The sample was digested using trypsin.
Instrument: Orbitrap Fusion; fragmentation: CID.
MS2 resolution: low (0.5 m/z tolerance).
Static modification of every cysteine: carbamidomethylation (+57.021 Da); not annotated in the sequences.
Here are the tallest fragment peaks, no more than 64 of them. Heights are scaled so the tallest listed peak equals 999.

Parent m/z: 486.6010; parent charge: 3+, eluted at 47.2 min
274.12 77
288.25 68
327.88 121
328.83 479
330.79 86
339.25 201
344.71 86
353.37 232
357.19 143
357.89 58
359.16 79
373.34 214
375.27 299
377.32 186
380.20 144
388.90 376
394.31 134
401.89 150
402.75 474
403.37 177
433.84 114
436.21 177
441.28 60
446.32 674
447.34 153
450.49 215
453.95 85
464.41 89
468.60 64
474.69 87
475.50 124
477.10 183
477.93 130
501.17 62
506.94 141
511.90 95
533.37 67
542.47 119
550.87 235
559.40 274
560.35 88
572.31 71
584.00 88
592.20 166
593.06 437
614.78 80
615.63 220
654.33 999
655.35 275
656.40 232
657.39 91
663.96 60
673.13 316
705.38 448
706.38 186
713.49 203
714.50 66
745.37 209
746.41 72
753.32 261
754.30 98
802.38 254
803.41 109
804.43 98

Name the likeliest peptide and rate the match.
LCRWEGPLATVR
Estimated confidence: firm

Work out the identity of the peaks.
375.27: y(3)
446.32: y(4)
559.40: y(5)
328.83: y(6)^2
713.49: y(7)
673.13: y(11)^2
745.37: b(5)
373.34: b(5)^2
802.38: b(6)
401.89: b(6)^2
450.49: b(7)^2
506.94: b(8)^2
542.47: b(9)^2
663.96: y(11)-H2O^2
441.28: b(7)-H2O^2
533.37: b(9)-H2O^2
357.19: y(7)^2 or y(3)-H2O
584.00: b(10)-H2O^2 or y(10)-H2O^2
593.06: y(10)^2 or b(10)^2
447.34: y(4) isotope
560.35: y(5) isotope
714.50: y(7) isotope
746.41: b(5) isotope
803.41: b(6) isotope

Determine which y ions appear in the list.
y3, y4, y5, y6, y7 and y11.

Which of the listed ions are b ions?
b5, b6, b7, b8 and b9.